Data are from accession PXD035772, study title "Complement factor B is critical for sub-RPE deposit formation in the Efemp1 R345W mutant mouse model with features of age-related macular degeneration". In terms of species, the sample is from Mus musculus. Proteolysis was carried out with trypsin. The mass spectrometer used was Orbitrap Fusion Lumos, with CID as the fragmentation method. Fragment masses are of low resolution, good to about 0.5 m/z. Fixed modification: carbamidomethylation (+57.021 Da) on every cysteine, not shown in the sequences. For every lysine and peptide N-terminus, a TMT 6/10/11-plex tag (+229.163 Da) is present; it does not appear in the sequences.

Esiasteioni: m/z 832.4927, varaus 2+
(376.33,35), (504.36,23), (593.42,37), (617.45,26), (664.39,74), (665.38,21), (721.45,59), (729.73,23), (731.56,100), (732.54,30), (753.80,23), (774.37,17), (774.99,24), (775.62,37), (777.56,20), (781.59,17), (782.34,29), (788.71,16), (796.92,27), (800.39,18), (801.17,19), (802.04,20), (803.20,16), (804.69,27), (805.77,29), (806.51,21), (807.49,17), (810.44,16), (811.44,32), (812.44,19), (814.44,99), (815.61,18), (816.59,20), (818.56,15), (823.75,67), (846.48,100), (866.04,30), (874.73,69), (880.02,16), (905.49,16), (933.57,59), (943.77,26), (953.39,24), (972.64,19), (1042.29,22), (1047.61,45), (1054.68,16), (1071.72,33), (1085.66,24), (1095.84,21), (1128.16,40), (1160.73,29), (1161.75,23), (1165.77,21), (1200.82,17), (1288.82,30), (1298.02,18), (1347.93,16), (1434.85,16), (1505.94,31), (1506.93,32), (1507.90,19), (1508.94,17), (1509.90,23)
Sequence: SFEQLVNLQK, probability 99%
Formula: C70[13C]8H128N16[15N]2O21; Calculated mass: 1662.9711 Da; Error: -0.1 ppm; Explained intensity: 37%; Bond coverage: 8 of 9; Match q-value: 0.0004; Protein: Chromodomain-helicase-DNA-binding protein 1-like (Chd1l, Q9CXF7); Location: 596-605; Organism: Mus musculus; Observed mass: 1662.971 Da; Stretches of unproven order: L5-V6
Labelled peaks: 376.33 y1; 504.36 y2; 617.45 y3; 731.56 y4; 943.77 y6; 1071.72 y7; 1200.82 y8; 1347.93 y9; 593.42 b3; 721.45 b4; 933.57 b6; 1047.61 b7; 1160.73 b8; 1288.82 b9; 1054.68 y7-NH3; 816.59 b5-H2O; 806.51 a5; 823.75 p-H2O²⁺; 732.54 y4 13C; 1161.75 b8 13C